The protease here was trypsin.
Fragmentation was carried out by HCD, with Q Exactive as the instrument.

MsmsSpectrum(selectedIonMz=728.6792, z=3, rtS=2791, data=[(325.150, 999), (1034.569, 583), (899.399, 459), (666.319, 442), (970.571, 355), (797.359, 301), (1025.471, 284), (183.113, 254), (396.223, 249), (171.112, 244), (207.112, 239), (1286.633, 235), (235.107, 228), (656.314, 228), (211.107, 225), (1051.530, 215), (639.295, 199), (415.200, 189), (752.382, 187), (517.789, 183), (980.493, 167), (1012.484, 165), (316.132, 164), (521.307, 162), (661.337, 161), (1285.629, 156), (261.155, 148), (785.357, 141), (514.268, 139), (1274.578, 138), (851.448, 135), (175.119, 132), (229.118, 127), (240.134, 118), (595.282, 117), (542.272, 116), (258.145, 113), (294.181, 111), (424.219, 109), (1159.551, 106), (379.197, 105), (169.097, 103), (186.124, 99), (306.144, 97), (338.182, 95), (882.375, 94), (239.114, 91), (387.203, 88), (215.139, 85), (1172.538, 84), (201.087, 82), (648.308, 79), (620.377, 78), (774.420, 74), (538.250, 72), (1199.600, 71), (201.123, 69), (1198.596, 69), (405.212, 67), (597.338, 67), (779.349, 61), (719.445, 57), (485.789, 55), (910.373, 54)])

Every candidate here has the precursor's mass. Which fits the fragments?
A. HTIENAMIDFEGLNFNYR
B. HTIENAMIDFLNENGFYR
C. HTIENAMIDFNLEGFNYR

HTIENAMIDFLNENGFYR, listed as B.

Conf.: 99%
Explained peaks:
mz,ion
175.12,y1
201.12,internal-ID-CO
215.14,internal-TI
229.12,internal-ID
239.11,b2
325.15,b6-NH3 2+
338.18,y2
542.27,y4
595.28,b5
648.31,b6-H2O
656.31,y5
666.32,b6
779.35,b7-H2O
785.36,y6
797.36,b7
882.38,y7-NH3
899.40,y7
1012.48,y8
1025.47,b9
1159.55,y9
1172.54,b10
1274.58,y10
1285.63,b11
1286.63,b11 isotope
Likely also present: AVSFAEVLTDEFK [z=2] - b2 171.11, b3 258.15, y2 294.18, b4 405.21, y4 538.25, y5 639.30, y6 752.38, y7 851.45, y8 980.49, y9 1051.53, y10 1198.60